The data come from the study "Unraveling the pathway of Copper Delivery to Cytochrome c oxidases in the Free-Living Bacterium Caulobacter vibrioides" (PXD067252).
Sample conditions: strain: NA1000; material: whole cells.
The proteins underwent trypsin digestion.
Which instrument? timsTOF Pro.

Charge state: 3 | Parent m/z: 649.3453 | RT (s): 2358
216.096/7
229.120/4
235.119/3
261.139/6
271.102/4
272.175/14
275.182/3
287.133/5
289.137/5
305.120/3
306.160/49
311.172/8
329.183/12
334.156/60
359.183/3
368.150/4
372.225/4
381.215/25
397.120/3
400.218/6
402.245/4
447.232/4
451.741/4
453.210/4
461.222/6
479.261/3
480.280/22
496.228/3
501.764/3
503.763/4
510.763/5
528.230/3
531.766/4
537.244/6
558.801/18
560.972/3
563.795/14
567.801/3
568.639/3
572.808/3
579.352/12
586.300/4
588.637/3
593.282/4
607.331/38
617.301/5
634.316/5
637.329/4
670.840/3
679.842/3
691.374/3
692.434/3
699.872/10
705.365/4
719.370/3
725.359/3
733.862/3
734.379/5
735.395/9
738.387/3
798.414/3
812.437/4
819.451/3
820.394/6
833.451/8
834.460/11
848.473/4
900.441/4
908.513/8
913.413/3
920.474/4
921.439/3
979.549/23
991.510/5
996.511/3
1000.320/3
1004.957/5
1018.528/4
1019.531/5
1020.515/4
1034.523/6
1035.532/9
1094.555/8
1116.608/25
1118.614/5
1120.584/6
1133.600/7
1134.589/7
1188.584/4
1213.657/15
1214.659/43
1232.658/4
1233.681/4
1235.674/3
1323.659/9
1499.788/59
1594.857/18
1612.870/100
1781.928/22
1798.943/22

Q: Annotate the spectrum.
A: y3 (381.22), y4 (480.28), y5 (579.35), y6 (692.43), y8 (908.51), y9 (979.55), y10 (1116.61), y10(2+) (558.80), y11 (1213.66), y11(2+) (607.33), y13(2+) (699.87), y14 (1499.79), y15 (1612.87), y16 (1798.94), b2 (334.16), b3 (447.23), b13(2+) (733.86), y15-H2O (1594.86), y15-NH3(2+) (798.41), b9-H2O (1020.52), b9-H2O(2+) (510.76), b13-NH3(2+) (725.36), b16-H2O (1781.93), a2 (306.16), internal TN (216.10), internal PH (235.12), internal TNA (287.13), internal ITN-H2O (311.17), internal ITN (329.18), internal ITNA (400.22)

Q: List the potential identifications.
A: {"FWITNAPHADTLVVYAK": "99%"}

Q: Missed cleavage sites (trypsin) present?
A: No, none.

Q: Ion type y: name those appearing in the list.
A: y3, y4, y5, y6, y8, y9, y10, y11, y13, y14, y15 and y16.

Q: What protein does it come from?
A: Isovaleryl-CoA dehydrogenase, mitochondrial (CCNA_02254, A0A0H3C9D3), residues 163 to 179.

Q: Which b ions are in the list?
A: b2, b3 and b13.